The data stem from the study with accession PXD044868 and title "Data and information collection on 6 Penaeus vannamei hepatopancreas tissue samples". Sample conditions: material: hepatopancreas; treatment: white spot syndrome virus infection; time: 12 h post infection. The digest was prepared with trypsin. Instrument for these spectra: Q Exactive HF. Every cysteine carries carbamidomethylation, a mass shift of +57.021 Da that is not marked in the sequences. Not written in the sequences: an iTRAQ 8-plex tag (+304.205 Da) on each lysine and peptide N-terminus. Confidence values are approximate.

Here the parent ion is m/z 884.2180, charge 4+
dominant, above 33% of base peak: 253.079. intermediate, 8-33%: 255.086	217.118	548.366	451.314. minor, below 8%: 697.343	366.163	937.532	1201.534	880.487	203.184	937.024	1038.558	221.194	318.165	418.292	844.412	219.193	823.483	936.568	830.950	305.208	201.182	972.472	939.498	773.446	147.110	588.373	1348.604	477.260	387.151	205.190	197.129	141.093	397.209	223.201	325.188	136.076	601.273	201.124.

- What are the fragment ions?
  y1 (451.314), y2 (548.366), y8++ (773.446), y9++ (830.950), y10++ (880.487), y11++ (937.024), b2 (477.260), b4 (697.343), b5 (844.412), b6 (972.472), b9 (1201.534), b10 (1348.604), immonium Y (136.076), y11++ iso1 (937.532)

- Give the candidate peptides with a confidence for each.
  GDGYFQGDGFLTVLVDSEEYGKPK (high)

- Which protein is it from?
  Protein containing Polysaccharide lyase family 8, central (C7M84_023749, A0A3R7QLT7), residues 399 to 422.

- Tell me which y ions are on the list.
  y1, y2, y8, y9, y10 and y11.

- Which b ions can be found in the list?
  b2, b4, b5, b6, b9 and b10.

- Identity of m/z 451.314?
  The peak at m/z 451.314 is assigned to y1, which represents the last residue (K), charge 1+.